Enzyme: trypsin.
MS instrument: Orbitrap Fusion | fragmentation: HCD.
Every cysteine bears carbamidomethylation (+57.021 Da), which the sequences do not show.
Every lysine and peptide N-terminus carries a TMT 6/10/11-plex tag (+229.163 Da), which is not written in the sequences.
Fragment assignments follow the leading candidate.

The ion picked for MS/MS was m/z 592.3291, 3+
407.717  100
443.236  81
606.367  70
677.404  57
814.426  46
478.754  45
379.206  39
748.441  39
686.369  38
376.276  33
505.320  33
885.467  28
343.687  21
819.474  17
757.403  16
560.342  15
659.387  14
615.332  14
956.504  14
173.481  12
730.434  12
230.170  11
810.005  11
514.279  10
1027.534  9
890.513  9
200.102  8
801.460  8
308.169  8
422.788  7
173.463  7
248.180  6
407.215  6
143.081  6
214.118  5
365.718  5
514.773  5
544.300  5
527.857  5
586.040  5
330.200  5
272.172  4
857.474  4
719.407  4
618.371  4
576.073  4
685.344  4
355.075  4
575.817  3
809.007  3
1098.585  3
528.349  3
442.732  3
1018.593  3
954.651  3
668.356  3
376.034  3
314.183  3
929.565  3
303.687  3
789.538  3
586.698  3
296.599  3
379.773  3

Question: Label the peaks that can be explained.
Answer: 143.08 (internal-AA), 200.10 (internal-AAG), 214.12 (internal-AAA), 230.17 (tag ion), 303.69 (y3++), 330.20 (y4-H2O++), 365.72 (y5-H2O++), 376.28 (y1), 505.32 (y2), 544.30 (b3), 606.37 (y3), 615.33 (b4), 659.39 (y4-H2O), 668.36 (b5-H2O), 677.40 (y4), 686.37 (b5), 730.43 (y5-H2O), 748.44 (y5), 757.40 (b6), 801.46 (y6-H2O), 814.43 (b7), 819.47 (y6), 857.47 (a8), 885.47 (b8), 890.51 (y7), 956.50 (b9), 1027.53 (b10), 1098.59 (b11)

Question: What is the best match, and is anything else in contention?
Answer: AQDAAAGAAAAATEK, high

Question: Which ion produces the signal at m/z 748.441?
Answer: At m/z 748.441 the ion is y5, which denotes the last 5 residues (AATEK), charge 1+.

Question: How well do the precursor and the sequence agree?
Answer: That is an error of +1.6 ppm, since the calculated m/z is 592.3282.

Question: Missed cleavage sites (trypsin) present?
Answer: No.